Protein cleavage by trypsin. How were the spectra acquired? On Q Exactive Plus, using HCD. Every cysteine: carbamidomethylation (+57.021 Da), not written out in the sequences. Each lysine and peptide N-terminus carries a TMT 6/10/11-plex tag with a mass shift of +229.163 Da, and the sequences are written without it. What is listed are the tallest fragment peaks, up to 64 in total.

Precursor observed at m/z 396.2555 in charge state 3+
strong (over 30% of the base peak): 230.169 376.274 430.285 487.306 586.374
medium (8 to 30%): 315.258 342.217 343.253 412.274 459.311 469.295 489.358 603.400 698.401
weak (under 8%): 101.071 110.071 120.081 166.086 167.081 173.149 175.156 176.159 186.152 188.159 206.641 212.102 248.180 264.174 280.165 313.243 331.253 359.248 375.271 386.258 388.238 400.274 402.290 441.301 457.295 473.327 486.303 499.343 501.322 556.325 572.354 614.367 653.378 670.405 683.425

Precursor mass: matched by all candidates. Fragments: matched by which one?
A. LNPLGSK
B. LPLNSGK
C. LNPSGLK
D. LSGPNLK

LSGPNLK, option D.

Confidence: near certain
Peaks accounted for:
mz,ion
212.102,int(PN)
230.169,intact tag
315.258,a1
342.217,y4-NH3++
343.253,b1
359.248,y1-NH3
376.274,y1
402.290,a2
412.274,b2-H2O
430.285,b2
459.311,a3
469.295,b3-H2O
487.306,b3
489.358,y2
586.374,y3-NH3
603.400,y3
670.405,a5
683.425,y4-NH3
698.401,b5